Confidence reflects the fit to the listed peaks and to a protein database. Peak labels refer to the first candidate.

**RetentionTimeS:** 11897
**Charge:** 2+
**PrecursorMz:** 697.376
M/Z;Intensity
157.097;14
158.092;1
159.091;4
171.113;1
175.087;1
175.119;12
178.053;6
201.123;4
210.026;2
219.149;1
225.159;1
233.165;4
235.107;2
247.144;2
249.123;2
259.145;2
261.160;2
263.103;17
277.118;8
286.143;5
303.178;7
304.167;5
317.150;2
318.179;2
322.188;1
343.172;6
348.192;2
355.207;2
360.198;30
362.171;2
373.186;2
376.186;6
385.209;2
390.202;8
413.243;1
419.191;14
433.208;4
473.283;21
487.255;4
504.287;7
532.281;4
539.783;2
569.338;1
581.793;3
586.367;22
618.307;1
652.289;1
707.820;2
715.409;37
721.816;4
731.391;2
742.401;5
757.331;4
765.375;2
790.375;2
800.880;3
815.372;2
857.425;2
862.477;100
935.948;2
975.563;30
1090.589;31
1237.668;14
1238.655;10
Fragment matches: 175.119 is y1 +R, 303.178 is y3 +GA, 360.198 is y4 +G, 473.283 is y5 +I, 586.367 is y6 +L, 715.409 is y7 +E, 862.477 is y8 +F, 975.563 is y9 +I, 1090.589 is y10 +D, 1237.668 is y11 +F, 157.097 is b2 +GV, 304.167 is b3 +F, 419.191 is b4 +D, 532.281 is b5 +I, 158.092 is y1-NH3, 343.172 is y4-NH3, 569.338 is y6-NH3, 790.375 is b7-H2O, 171.113 is internal IG, 219.149 is internal VF-CO, 233.165 is internal IF-CO, 235.107 is internal FD-CO, 247.144 is internal VF, 249.123 is internal FE-CO, 261.160 is internal IF, 263.103 is internal FD, 277.118 is internal FE, 362.171 is internal VFD, 376.186 is internal FDI, 390.202 is internal IFE
Match: GVFDIFELIGGAR
How sure: confident
Theoretical neutral mass: 1392.7402 Da
Explained intensity: 80%
Bonds covered: 10 of 12
From protein: Thrombospondin-1 (Thbs1, P35441)
Protein positions: 29-41
Taxon: Mus musculus
Specificity: one end was not made by the enzyme
Residues whose order the peaks leave open: G1-V2, G11-A12

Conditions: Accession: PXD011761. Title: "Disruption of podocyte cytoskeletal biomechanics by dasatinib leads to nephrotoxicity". The biological source of the sample is Mus musculus. Recorded for this sample: strain: conditionally immortalized mouse podocyte line; material: differentiated podocytes (cultured cells); treatment: dasatinib; dose: 2 µM; time: 1 h treatment; extract: phosphotyrosine immunoprecipitation, in-gel trypsin digest. Enzyme: trypsin. The peptides were measured on Q Exactive.